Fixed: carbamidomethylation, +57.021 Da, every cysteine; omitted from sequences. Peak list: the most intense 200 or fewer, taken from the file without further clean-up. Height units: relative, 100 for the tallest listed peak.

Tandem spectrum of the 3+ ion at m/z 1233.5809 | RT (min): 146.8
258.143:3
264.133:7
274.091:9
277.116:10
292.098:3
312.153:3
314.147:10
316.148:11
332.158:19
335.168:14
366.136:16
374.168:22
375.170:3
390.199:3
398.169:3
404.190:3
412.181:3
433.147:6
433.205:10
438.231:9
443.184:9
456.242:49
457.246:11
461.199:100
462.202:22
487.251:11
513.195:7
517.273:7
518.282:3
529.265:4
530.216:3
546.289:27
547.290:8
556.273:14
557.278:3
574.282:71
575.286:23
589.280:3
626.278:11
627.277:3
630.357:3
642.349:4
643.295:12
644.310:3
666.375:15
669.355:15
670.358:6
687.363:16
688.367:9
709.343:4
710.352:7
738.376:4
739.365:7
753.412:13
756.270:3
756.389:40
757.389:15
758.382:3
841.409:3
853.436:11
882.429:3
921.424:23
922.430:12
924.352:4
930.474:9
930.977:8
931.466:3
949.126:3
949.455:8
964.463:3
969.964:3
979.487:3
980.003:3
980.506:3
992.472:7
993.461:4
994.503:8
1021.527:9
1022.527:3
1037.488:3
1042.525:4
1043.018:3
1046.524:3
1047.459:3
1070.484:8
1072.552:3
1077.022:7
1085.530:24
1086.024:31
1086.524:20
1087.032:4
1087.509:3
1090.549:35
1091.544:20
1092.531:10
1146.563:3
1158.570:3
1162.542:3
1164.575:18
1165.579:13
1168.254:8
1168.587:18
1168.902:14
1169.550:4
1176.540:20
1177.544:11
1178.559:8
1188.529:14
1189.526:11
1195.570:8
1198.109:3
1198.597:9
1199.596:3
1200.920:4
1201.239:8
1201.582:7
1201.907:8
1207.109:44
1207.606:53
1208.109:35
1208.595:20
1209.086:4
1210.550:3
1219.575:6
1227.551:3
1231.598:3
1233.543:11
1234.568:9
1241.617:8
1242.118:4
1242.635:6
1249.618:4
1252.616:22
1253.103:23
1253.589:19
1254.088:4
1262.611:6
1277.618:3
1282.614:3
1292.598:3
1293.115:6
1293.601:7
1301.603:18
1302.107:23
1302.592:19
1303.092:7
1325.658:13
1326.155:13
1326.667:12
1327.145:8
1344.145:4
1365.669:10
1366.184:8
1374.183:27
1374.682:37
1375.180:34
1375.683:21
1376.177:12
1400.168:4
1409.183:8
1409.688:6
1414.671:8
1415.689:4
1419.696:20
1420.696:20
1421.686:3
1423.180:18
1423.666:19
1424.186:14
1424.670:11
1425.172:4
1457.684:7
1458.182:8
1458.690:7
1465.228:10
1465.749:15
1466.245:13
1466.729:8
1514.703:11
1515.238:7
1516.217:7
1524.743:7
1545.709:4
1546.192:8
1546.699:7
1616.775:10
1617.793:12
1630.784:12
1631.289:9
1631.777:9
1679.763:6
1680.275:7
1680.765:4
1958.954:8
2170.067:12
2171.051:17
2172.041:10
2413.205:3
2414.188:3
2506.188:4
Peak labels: 456.24 is y4, 666.38 is y6, 753.41 is y7, 1164.58 is y11, 1419.70 is y14, 710.35 is y14(2+), 930.47 is y18(2+), 980.00 is y19(2+), 1158.57 is y22(2+), 2413.21 is y23, 1207.11 is y23(2+), 1423.18 is y27(2+), 332.16 is b3, 461.20 is b4, 574.28 is b5, 687.36 is b6, 438.23 is y4-H2O, 1146.56 is y11-H2O, 1198.11 is y23-H2O(2+), 1198.60 is y23-NH3(2+), 1241.62 is y24-H3PO4(2+), 1325.66 is y26-H3PO4(2+), 1374.18 is y27-H3PO4(2+), 1414.67 is y27-NH3(2+), 1457.68 is y28-H3PO4(2+), 314.15 is b3-H2O, 443.18 is b4-H2O, 556.27 is b5-H2O, 669.36 is b6-H2O, 756.39 is b7-H3PO4, 853.44 is b8-H3PO4, 1021.53 is b10-H3PO4, 1188.53 is b11-H3PO4, 433.21 is a4, 546.29 is a5, 1200.92 is parent-H3PO4(3+), 1227.55 is parent-H2O(3+), 277.12 is internal-FE, 374.17 is internal-PFE, 390.20 is internal-FEI, 412.18 is internal-PGQE, 433.15 is internal-S(ph)PPA, 487.25 is internal-PFEI, 375.17 is internal-PFE iso1, 457.25 is y4 iso1, 462.20 is b4 iso1, 547.29 is a5 iso1, 557.28 is b5-H2O iso1, 575.29 is b5 iso1, 670.36 is b6-H2O iso1, 688.37 is b6 iso1, 757.39 is b7-H3PO4 iso1, 930.98 is y18(2+) iso1, 980.51 is y19(2+) iso1, 1022.53 is b10-H3PO4 iso1, 1165.58 is y11 iso1, 1189.53 is b11-H3PO4 iso1, 1207.61 is y23(2+) iso1, 1208.11 is y23(2+) iso2, 1242.12 is y24-H3PO4(2+) iso1, 1326.16 is y26-H3PO4(2+) iso1, 1326.67 is y26-H3PO4(2+) iso2, 1374.68 is y27-H3PO4(2+) iso1, 1375.18 is y27-H3PO4(2+) iso2, 1375.68 is y27-H3PO4(2+) iso3, 1420.70 is y14 iso1, 1458.18 is y28-H3PO4(2+) iso1, 1458.69 is y28-H3PO4(2+) iso2, 2414.19 is y23 iso1
Possible sequences: {"SPFEIIS(ph)PPAS(ph)PPEMVGQRVPSAPGQESPIPDPK": 0.90}
Formula: C158H250N40O56P2S
Theoretical neutral mass: 3697.7140 Da
Error: +1.8 ppm
Observed mass: 3697.721 Da
Order not shown by the fragments: S1-F3, P8-S11, P13-M15, G17-V20, P21-A23, P24-E27, P29-I30, P31-K34

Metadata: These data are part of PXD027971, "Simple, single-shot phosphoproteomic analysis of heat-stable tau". Species listed for the study: Macaca mulatta and Rattus norvegicus. Experimental condition: material: dorsolateral prefrontal cortex; time: 15.5 years of age; age group: young; extract: heat-stable fraction, TiO2 phosphopeptide enrichment. The sample was digested using trypsin. Note that the instrument was Q Exactive.